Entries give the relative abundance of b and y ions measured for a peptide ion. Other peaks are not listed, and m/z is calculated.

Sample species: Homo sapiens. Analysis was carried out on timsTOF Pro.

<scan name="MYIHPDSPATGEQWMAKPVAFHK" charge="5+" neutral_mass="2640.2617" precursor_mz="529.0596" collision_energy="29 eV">
<productMz>284.172 295.111 379.171 422.687 431.240 502.277 514.789 545.254 601.346 607.829 642.307 671.858 698.398 714.317 844.366 897.531 941.419 1012.456</productMz>
<RelativeIntensity>51 71 5 56 46 100 39 52 51 59 28 90 33 41 31 34 22 35</RelativeIntensity>
<assignment>"y2" "b2" "b6²⁺" "b7²⁺" "y3" "y4" "y9²⁺" "b4" "y5" "y10²⁺" "b5" "y11²⁺" "y6" "b13²⁺" "b7" "y8" "b8" "b9"</assignment>
</scan>

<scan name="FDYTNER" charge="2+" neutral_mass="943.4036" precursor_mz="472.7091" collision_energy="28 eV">
<productMz>304.162 418.204 426.166 519.252 682.315 797.342</productMz>
<RelativeIntensity>31 60 34 53 71 100</RelativeIntensity>
<assignment>"y2" "y3" "b3" "y4" "y5" "y6"</assignment>
</scan>

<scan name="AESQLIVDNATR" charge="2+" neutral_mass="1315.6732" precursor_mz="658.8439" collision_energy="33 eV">
<productMz>416.178 461.247 529.262 576.274 642.346 675.342 788.426 901.510</productMz>
<RelativeIntensity>100 51 64 77 28 88 28 40</RelativeIntensity>
<assignment>"b4" "y4" "b5" "y5" "b6" "y6" "y7" "y8"</assignment>
</scan>

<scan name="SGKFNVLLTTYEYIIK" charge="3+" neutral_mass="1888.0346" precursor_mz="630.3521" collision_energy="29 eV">
<productMz>420.224 534.267 536.344 633.336 665.387 746.420 828.450 859.504 929.498 1030.546</productMz>
<RelativeIntensity>80 45 45 71 100 78 51 74 42 43</RelativeIntensity>
<assignment>"b4" "b5" "y4" "b6" "y5" "b7" "y6" "b8" "y7" "y8"</assignment>
</scan>